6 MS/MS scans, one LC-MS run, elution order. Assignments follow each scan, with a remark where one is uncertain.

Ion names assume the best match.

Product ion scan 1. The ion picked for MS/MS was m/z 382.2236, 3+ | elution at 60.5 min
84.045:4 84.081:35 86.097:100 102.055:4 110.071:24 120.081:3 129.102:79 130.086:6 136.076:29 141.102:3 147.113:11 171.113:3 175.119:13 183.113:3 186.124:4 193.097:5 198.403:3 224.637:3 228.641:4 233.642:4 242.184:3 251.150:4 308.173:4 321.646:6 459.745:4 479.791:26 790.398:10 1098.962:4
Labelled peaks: none
Assignment: no reliable match
Neutral mass: 1143.649 Da

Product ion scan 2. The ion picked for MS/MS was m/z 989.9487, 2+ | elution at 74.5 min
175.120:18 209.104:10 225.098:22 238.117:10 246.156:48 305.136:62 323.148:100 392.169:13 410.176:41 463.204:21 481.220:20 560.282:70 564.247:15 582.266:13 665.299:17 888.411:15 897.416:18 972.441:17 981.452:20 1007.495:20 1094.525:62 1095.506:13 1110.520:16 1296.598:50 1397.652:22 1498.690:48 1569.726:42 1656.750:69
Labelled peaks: none
Assignment: no reliable match
Neutral mass: 1977.883 Da

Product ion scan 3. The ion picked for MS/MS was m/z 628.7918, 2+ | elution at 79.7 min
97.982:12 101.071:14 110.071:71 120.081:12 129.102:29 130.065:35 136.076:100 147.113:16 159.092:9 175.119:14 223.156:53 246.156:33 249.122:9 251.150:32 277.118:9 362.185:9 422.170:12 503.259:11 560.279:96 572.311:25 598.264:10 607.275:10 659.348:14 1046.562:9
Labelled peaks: none
Assignment: unassigned
Neutral mass: 1255.569 Da

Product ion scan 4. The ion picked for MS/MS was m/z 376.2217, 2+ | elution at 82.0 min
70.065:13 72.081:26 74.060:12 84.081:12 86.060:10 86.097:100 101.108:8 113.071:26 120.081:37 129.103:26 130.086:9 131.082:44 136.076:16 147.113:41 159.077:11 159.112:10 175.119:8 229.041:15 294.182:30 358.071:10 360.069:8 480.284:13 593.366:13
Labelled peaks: y1 (147.113), y2 (294.182), y4 (480.284), y5 (593.366), b2 (159.077), y1-H2O (129.103), y1-NH3 (130.086), a2 (131.082), immonium V (72.081), immonium T (74.060), immonium K-NH3 (84.081), immonium L/I (86.097), immonium K (101.108), immonium F (120.081)
Assignment: GTLSVFK
Confidence: fair, 80%
Neutral mass: 750.429 Da

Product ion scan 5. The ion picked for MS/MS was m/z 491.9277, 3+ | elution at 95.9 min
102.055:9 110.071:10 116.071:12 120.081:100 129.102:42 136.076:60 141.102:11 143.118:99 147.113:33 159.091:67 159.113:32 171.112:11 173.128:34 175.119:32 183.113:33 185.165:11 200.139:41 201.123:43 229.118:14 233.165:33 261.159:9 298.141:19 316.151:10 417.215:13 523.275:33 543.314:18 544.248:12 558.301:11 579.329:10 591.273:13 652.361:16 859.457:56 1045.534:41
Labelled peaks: y1 (175.119), y8 (859.457), y9 (1045.534), y9++ (523.275), b2 (229.118), b3 (316.151), b10++ (544.248), b3-H2O (298.141), a2 (201.123), immonium W (159.091)
Assignment: IDSIWGGDDKIVR
Confidence: good, 95%
Modifications: none
Elemental formula: C65H104N18O21
Share of listed intensity explained: 33%
From protein: 5'-3' exoribonuclease 1 (xrn-1, Q9BHK7)
Residues: 780-792
Neutral mass: 1472.761 Da

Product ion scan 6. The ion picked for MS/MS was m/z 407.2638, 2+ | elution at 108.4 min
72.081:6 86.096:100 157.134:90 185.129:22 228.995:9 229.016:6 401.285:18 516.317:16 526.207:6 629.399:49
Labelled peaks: y3 (401.285), y4 (516.317), y5 (629.399), b2 (185.129), a2 (157.134), immonium L/I (86.096)
Assignment: AILDLIR
Confidence: tentative, 40%
Close rivals: ALIDILR - tentative, 40%
Neutral mass: 812.513 Da

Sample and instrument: Taxonomy: Caenorhabditis elegans. Conditions of this sample: material: whole animals, neuronal proteins labelled by TurboID; genotype: pan-neuronal pkc-1(A160E) gain of function; pan-neuronal TurboID; time: young adult; extract: streptavidin-enriched proteins, total peptides. The peptides come from proteins digested with trypsin. Fragmentation by HCD; spectra measured on Q Exactive HF.